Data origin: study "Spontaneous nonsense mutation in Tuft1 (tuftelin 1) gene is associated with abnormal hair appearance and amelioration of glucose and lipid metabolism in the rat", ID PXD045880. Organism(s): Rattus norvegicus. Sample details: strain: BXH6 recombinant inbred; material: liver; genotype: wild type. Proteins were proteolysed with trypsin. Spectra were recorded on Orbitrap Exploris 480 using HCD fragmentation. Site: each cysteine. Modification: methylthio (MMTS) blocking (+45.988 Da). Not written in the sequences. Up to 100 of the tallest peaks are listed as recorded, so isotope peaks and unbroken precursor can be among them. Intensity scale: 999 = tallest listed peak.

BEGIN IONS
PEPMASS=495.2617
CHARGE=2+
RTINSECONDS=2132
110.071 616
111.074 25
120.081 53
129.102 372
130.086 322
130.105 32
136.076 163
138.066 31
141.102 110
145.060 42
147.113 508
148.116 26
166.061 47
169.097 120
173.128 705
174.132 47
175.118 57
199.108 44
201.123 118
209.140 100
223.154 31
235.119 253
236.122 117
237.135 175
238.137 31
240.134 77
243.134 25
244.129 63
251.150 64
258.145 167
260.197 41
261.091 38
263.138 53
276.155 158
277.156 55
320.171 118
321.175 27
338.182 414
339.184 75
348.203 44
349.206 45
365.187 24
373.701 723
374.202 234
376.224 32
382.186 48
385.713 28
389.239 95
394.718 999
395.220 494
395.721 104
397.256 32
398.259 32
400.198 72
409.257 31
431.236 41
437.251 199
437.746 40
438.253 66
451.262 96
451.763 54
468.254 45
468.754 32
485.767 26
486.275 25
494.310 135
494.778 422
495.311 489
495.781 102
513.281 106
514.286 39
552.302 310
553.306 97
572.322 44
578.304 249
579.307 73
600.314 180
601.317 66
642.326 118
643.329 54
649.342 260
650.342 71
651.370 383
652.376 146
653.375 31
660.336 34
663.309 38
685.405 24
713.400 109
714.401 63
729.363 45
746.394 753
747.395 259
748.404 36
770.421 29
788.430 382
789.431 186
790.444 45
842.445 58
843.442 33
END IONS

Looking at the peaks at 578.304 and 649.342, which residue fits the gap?
A residue mass of 71.037, that of alanine (A), matches the observed gap of 71.038.

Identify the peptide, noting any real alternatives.
SGVPAFQQR
Confidence: 99%

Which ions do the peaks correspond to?
175.118: y1; 431.236: y3; 578.304: y4; 649.342: y5; 746.394: y6; 373.701: y6++; 145.060: b2; 244.129: b3; 729.363: y6-NH3; 365.187: y6-NH3++; 120.081: Imm-F; 374.202: y6++ M+1; 579.307: y4 M+1; 650.342: y5 M+1; 747.395: y6 M+1; 748.404: y6 M+2
Another precursor seems to contribute: SLHVYLEK [z=2] - 147.113: y1; 201.123: b2; 276.155: y2; 338.182: b3; 389.239: y3; 437.251: b4; 552.302: y4; 600.314: b5; 651.370: y5; 713.400: b6; 788.430: y6; 842.445: b7